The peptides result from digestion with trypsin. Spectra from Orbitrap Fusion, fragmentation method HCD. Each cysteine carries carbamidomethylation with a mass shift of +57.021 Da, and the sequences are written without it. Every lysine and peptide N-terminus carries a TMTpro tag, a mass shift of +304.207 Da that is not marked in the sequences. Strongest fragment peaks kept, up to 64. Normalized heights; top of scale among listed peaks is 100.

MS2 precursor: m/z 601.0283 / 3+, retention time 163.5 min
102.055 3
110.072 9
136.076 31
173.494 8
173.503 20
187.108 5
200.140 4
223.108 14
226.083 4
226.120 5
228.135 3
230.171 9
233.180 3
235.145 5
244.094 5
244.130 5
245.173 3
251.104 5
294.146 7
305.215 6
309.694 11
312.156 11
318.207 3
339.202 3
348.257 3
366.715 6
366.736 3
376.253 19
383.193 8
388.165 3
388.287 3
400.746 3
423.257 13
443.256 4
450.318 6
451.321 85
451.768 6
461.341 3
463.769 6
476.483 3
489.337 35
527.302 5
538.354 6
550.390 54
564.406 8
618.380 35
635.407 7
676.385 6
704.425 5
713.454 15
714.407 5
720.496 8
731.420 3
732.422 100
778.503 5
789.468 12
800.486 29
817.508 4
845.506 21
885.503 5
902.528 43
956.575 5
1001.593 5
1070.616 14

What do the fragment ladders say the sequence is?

The precursor is at m/z 601.0283, its charge is 3+, and its neutral mass is 1800.063 Da.

Starting from water plus a proton (19.018), the y series reads from the C-terminus:
y1 451.321: +432.303 = K(+304.21)
y2 550.390: +99.069 = V
y3 713.454: +163.064 = Y
y4 800.486: +87.032 = S
y 956.575: +156.089 = a gap, perhaps R, or G + V
Subtracting the last y ion from MH+: 844.50 = a stretch of undetermined residues

Reading the b ions from the N-terminus, with a proton (1.007) as the start:
b1 376.253: +375.246 = A with the terminal +304.21
b2 489.337: +113.084 = L/I
b3 618.380: +129.043 = E
b4 732.422: +114.042 = N
b5 845.506: +113.084 = L/I
b6 902.528: +57.022 = G
b7 1001.593: +99.065 = V

Peptide matched to the spectrum: AIENLGVSYVK, computed mass 1800.064 Da. Telling L from I takes more than these masses.

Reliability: confident, 99%
Annotated peaks: 451.321 = y1, 550.390 = y2, 713.454 = y3, 800.486 = y4, 400.746 = y4 2+, 956.575 = y6, 376.253 = b1, 489.337 = b2, 618.380 = b3, 732.422 = b4, 845.506 = b5, 902.528 = b6, 1001.593 = b7, 714.407 = b4-H2O, 885.503 = b6-NH3, 1070.616 = b8-H2O, 348.257 = a1, 461.341 = a2, 704.425 = a4, 817.508 = a5, 187.108 = internal-VS, 200.140 = internal-NL-CO, 223.108 = internal-SY-CO, 226.083 = internal-EN-H2O, 226.120 = internal-GVS-H2O, 228.135 = internal-NL, 244.094 = internal-EN, 244.130 = internal-GVS, 251.104 = internal-SY, 102.055 = imm(E), 136.076 = imm(Y), 305.215 = tag ion